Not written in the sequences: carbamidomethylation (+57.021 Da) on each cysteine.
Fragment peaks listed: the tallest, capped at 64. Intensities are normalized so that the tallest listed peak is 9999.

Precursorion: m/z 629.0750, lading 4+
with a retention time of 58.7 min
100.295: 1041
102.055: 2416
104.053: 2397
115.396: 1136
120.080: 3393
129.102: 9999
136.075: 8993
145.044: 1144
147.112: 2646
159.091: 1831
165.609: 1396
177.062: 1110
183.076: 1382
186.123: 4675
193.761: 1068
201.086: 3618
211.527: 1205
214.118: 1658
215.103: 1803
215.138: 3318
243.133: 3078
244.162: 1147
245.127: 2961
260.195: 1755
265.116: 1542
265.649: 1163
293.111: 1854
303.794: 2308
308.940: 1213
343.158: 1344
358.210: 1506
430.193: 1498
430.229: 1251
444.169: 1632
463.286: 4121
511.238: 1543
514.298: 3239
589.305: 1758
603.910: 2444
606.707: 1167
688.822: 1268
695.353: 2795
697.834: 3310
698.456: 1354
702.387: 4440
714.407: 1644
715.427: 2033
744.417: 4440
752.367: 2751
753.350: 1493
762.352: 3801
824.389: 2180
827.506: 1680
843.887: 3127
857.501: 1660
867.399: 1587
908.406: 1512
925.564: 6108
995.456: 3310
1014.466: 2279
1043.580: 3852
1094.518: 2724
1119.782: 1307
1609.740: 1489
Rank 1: VKLPFIEYEGDKVQDANFCIK, confident, 99%
Mods: only the fixed ones
Formula: C115H177N27O34S
Theoretical neutral mass: 2512.2672 Da
Mass error: +1.5 ppm
Intensity explained: 39%
Backbone bonds with an ion: 10 of 20
From protein: Failed axon connections homolog (LOC116292858, A0A6P8HM51)
Location: 111-131
Neutral mass: 2512.271 Da
Annotated peaks: 147.112 y1, 260.195 y2, 752.367 y6, 867.399 y7, 995.456 y8, 1094.518 y9, 697.834 y12++, 762.352 y13++, 843.887 y14++, 908.406 y15++, 698.456 b6, 827.506 b7, 129.102 y1-H2O, 688.822 y12-H2O++, 753.350 y13-H2O++, 343.158 VQD internal, 358.210 LPF internal, 430.193 EGDK internal, 102.055 E immonium, 120.080 F immonium, 136.075 Y immonium

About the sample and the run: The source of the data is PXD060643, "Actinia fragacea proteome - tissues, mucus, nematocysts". Species: Actinia fragacea. Digestion protease: trypsin. Data were collected on Q Exactive HF.